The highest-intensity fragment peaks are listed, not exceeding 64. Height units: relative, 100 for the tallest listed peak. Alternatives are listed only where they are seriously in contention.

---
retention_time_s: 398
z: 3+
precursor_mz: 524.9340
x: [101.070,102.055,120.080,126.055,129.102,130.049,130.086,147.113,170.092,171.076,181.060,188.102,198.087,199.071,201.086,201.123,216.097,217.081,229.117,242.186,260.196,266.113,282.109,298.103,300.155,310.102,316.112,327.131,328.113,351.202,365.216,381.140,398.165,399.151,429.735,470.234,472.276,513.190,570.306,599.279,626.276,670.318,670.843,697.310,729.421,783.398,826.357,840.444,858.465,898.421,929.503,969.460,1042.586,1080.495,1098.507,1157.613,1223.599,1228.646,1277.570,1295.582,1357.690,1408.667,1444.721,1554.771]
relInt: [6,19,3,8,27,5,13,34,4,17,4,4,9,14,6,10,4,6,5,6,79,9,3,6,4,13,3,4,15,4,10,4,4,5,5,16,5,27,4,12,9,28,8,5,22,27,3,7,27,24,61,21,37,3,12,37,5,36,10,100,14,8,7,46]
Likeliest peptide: QSEADLAETRPDLK (0.99)
PTMs: none | Formula: C65H109N19O26 | Error: +0.7 ppm | Intensity explained: 73% | Backbone bonds with an ion: 11 of 13 | Precursor neutral mass: 1571.780 Da
Fragment ions: 1295.582 b12-H2O, 260.196 y2, 929.503 y8, 1157.613 y10, 1042.586 y9, 1228.646 y11, 147.113 y1, 129.102 y1-H2O, 513.190 b5-H2O, 858.465 y7, 729.421 y6, 102.055 Imm-E, 470.234 TRPD internal, 328.113 b3-NH3, 1357.690 y12, 199.071 b2-NH3, 130.086 y1-NH3, 201.123 DL-CO internal, 365.216 y6 2+, 626.276 b6-H2O, 198.087 b2-H2O, 670.843 y12-NH3 2+, 1408.667 b13-H2O, 1444.721 y13, 201.086 EA internal, 242.186 y2-H2O, 217.081 SE internal, 101.070 a1, 298.103 EAD-H2O internal, 697.310 b7-H2O, 472.276 y4, 399.151 b4-NH3, 429.735 y7 2+, 229.117 DL internal, 216.097 b2, 327.131 b3-H2O, 300.155 ADL internal, 188.102 a2, 398.165 b4-H2O, 570.306 y10-H2O 2+, 826.357 b8-H2O, 316.112 EAD internal

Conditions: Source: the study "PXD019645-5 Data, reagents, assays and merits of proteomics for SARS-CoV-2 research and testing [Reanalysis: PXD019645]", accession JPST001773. Peptides were generated by digestion with trypsin. MS instrument: Orbitrap Fusion Lumos.